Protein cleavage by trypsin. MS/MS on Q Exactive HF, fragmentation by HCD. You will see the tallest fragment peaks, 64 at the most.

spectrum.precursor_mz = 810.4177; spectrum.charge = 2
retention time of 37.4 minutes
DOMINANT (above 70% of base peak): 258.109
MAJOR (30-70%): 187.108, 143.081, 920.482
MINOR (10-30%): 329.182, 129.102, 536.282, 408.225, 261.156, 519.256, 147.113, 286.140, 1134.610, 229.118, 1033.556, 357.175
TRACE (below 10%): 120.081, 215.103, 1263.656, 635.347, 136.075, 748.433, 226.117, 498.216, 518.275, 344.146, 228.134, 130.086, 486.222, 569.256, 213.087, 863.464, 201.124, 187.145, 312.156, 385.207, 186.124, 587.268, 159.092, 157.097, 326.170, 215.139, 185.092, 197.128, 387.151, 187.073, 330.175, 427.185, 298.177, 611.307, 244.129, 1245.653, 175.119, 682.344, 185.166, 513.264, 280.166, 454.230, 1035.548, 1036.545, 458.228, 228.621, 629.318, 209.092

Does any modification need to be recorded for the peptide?
The answer is no.

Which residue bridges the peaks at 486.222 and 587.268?
They sit 101.046 apart, and that matches threonine (T) (residue mass 101.048).

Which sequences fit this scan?
AADVETLGDLVQFNK [near certain]

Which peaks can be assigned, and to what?
  147.113 y1 +K
  261.156 y2 +N
  408.225 y3 +F
  536.282 y4 +Q
  635.347 y5 +V
  748.433 y6 +L
  863.464 y7 +D
  920.482 y8 +G
  1033.556 y9 +L
  1134.610 y10 +T
  1263.656 y11 +E
  143.081 b2 +AA
  258.109 b3 +D
  357.175 b4 +V
  486.222 b5 +E
  587.268 b6 +T
  129.102 y1-H2O
  130.086 y1-NH3
  244.129 y2-NH3
  518.275 y4-H2O
  519.256 y4-NH3
  1245.653 y11-H2O
  569.256 b6-H2O
  682.344 b7-H2O
  329.182 a4
  458.228 a5
  187.073 internal AD
  187.108 internal DV-CO
  187.145 internal TL-CO
  197.128 internal TL-H2O
  201.124 internal VE-CO
  215.103 internal DV
  215.139 internal TL
  228.134 internal VQ
  229.118 internal VE
  286.140 internal ADV
  344.146 internal DVE
  385.207 internal GDLV
  120.081 Imm-F

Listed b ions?
b2, b3, b4, b5 and b6.

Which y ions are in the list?
y1, y2, y3, y4, y5, y6, y7, y8, y9, y10 and y11.

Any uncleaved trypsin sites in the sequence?
None.